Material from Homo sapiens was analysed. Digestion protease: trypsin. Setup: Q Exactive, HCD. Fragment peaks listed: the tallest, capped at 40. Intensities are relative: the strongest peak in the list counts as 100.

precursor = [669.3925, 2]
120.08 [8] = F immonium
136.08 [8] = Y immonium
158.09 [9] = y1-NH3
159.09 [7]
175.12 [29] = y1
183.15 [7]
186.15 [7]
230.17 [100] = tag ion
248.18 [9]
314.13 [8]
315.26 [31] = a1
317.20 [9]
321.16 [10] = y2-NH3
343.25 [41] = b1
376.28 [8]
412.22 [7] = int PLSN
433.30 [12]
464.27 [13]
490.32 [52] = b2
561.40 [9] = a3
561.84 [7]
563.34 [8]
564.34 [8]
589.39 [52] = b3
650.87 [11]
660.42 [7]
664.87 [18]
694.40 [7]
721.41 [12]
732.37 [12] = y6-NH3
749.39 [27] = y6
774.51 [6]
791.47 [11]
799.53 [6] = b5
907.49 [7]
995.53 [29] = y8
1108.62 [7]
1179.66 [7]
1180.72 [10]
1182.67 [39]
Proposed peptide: (tmt)-IFVPLSNYR (prob. 99%)
Formula: C61[13C]4H101N14[15N]O15
Calculated mass: 1336.7706 Da
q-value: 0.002
From protein: Napsin-A (NAPSA, O96009)
Location: 66-74
Observed mass: 1336.770 Da